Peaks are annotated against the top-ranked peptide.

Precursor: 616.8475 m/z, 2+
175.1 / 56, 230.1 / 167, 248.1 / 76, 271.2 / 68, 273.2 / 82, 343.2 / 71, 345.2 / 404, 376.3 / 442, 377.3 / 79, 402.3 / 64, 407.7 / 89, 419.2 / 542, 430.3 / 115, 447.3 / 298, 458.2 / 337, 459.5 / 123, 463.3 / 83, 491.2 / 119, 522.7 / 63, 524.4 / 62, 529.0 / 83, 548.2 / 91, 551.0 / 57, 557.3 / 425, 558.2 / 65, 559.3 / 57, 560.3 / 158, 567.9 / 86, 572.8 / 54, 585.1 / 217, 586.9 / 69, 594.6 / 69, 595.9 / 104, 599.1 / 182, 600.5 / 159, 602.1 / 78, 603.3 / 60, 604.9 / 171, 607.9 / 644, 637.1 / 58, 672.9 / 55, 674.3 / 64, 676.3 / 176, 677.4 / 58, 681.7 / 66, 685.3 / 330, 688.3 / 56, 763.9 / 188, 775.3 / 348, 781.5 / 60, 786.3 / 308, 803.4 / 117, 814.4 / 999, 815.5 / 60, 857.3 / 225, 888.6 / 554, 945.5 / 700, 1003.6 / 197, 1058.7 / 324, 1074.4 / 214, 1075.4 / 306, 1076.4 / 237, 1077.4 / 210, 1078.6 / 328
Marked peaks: 175.1 is y1 | 419.2 is y3 | 548.2 is y4 | 676.3 is y5 | 775.3 is y6 | 888.6 is y7 | 345.2 is b1 | 458.2 is b2 | 557.3 is b3 | 685.3 is b4 | 814.4 is b5 | 945.5 is b6 | 271.2 is y2-NH3 | 402.3 is y3-NH3 | 430.3 is a2 | 607.9 is precursor-H2O++ | 558.2 is b3 M+1 | 677.4 is y5 M+1 | 815.5 is b5 M+1
Possible sequences:
* [+229.1629]-DLVQEMIR (prob. 99%)
Modified residues: a TMT 6/10/11-plex tag on the N-terminus; Calculated monoisotopic mass: 1231.6797 Da; Intensity explained: 49%; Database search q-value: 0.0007

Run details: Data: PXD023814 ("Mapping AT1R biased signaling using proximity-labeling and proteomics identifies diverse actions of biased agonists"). The sample analysed here came from Homo sapiens. Sample details: material: cells (streptavidin-enriched proximity-labeled proteins); genotype: doxycycline-inducible AT1R-APEX overexpression; extract: biotin-streptavidin enrichment; method: TMT multiplexed labeling, Orbitrap. The enzyme used for digestion was trypsin. Fragmentation mode: CID. Fragments were measured at unit resolution, so match them within 0.5 m/z.